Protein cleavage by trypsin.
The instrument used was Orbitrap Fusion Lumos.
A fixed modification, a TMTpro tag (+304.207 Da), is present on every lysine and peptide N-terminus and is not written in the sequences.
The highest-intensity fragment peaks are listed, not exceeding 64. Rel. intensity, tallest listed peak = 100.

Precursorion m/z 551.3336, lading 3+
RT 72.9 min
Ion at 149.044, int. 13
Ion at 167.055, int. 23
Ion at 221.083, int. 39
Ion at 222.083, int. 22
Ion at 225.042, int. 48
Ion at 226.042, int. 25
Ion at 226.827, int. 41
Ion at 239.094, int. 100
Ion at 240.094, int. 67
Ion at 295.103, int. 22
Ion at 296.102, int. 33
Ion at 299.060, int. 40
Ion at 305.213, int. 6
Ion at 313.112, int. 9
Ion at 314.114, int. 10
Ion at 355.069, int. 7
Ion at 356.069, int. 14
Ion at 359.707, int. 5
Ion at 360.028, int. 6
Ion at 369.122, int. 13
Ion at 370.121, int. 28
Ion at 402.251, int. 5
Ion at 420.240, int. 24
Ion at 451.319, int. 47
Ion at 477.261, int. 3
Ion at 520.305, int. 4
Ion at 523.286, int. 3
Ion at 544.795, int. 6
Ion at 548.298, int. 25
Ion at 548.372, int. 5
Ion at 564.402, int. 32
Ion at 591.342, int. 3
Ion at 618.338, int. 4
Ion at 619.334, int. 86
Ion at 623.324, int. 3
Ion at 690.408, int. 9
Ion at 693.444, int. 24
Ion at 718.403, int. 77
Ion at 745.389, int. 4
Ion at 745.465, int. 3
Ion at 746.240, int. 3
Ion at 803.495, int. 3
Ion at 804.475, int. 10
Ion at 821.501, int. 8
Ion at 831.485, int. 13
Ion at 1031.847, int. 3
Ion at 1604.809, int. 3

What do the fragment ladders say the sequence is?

The precursor ion (m/z 551.3336, charge 3+) has a neutral mass of 1650.979 Da.

y ions in order from the C-terminus, measured from water plus a proton (19.018):
y1 451.319: +432.301 = K(+304.21)
y2 564.402: +113.083 = L/I
y3 693.444: +129.042 = E
y4 821.501: +128.057 = Q
Gap between the last y ion and the whole peptide (MH+): 830.49 = residues not identified by this step

The b series goes from the N-terminus, and its starting value is a proton (1.007):
b1 420.240: +419.233 = D with the terminal +304.21
b2 477.261: +57.021 = G
b3 548.298: +71.037 = A
b4 619.334: +71.036 = A
b5 718.403: +99.069 = V
b6 831.485: +113.082 = L/I

The peptide comes out as DGAAVLQELK, calculated mass 1650.980 Da. Note that the steps do not separate L from I.

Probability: 0.99
Peak annotations: 305.21 -> tag ion, 402.25 -> y4-H2O 2+, 420.24 -> b1, 451.32 -> y1, 477.26 -> b2, 520.31 -> a3, 548.30 -> b3, 564.40 -> y2, 591.34 -> a4, 619.33 -> b4, 690.41 -> a5, 693.44 -> y3, 718.40 -> b5, 803.50 -> y4-H2O, 804.48 -> y4-NH3, 821.50 -> y4, 831.49 -> b6